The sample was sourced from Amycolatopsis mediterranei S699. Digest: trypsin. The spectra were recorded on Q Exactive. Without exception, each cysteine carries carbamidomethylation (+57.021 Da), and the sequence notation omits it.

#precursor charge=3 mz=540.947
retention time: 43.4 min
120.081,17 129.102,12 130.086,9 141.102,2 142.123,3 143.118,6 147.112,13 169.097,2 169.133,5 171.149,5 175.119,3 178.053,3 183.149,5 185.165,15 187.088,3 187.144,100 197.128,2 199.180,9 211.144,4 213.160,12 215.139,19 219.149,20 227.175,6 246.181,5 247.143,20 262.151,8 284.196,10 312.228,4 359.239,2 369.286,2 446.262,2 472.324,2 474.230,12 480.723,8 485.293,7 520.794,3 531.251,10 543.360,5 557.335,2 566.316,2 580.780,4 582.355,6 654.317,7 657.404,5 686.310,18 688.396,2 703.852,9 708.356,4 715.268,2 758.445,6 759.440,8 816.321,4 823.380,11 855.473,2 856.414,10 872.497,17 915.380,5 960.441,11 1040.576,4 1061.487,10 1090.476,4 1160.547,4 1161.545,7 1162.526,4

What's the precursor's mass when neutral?
With 1.00728 as the proton mass, (m/z − 1.00728) × 3 = 1619.819 Da.

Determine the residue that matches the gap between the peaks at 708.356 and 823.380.
The step is 115.024; aspartate (D) has residue mass 115.027 and matches it.

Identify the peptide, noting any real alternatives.
1) TIVFVTHDFDEAVK (confident, 99%)

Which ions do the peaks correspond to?
120.081 imm. F | 129.102 y1-H2O | 130.086 y1-NH3 | 147.112 y1 | 185.165 int. IV-CO | 187.144 a2 | 197.128 b2-H2O | 213.160 int. IV | 215.139 b2 | 219.149 int. VF-CO | 246.181 y2 | 247.143 int. VF | 446.262 y4 | 480.723 y8++ | 531.251 y9++ | 580.780 y10++ | 654.317 y11++ | 703.852 y12++ | 708.356 y6 | 823.380 y7 | 960.441 y8 | 1061.487 y9 | 1160.547 y10

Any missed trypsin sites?
Missed sites: 0.